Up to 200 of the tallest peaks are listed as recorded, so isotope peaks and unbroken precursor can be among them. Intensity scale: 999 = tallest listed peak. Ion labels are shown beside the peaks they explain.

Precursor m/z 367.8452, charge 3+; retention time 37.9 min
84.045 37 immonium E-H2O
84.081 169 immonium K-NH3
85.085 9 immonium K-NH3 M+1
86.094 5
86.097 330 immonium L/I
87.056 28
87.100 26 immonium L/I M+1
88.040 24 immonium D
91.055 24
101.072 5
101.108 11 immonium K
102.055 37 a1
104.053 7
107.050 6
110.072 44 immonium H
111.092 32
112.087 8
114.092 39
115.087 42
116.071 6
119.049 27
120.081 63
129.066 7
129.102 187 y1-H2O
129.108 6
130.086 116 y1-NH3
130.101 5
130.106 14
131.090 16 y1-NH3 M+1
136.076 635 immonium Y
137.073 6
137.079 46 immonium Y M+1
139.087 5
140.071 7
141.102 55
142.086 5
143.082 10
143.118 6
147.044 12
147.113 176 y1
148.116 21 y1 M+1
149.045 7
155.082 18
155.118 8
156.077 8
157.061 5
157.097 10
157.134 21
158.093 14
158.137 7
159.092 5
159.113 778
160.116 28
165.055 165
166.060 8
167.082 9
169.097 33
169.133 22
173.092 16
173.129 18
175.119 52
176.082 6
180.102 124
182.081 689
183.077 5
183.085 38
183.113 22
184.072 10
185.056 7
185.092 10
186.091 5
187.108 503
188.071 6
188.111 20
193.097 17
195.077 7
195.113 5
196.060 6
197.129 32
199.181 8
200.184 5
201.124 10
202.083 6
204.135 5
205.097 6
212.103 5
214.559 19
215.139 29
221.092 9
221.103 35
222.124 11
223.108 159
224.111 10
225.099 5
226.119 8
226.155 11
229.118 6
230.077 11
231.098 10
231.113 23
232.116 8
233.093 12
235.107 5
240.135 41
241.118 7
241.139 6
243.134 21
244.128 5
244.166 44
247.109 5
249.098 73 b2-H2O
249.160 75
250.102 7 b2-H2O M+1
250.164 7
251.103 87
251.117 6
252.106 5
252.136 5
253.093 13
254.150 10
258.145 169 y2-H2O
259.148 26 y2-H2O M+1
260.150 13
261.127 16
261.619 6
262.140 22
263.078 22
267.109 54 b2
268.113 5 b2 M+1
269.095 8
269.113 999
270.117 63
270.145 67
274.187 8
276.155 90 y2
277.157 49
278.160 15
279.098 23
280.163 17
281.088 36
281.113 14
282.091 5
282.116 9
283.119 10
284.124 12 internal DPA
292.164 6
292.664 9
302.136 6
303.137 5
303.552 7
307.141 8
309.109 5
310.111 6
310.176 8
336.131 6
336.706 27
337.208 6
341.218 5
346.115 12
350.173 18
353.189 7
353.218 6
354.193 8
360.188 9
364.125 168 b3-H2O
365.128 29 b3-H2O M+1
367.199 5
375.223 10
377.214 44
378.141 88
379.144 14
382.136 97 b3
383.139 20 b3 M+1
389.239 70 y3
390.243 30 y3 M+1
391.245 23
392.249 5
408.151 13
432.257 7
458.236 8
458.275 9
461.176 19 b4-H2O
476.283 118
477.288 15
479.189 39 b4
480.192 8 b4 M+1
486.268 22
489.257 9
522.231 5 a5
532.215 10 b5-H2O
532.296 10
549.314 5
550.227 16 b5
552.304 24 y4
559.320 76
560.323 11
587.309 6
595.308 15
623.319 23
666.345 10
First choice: EHDPAYIEK (0.99)
Mods: none
Chemical formula: C49H72N12O17
Calculated mass: 1100.5138 Da
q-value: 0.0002
Neutral mass: 1100.514 Da
Residues the ladder does not order: E1-H2

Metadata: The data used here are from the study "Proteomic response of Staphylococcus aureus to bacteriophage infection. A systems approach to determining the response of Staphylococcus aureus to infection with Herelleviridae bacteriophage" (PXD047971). Species of origin: Staphylococcus aureus. Digestion of the proteins employed trypsin. Measured on Q Exactive HF.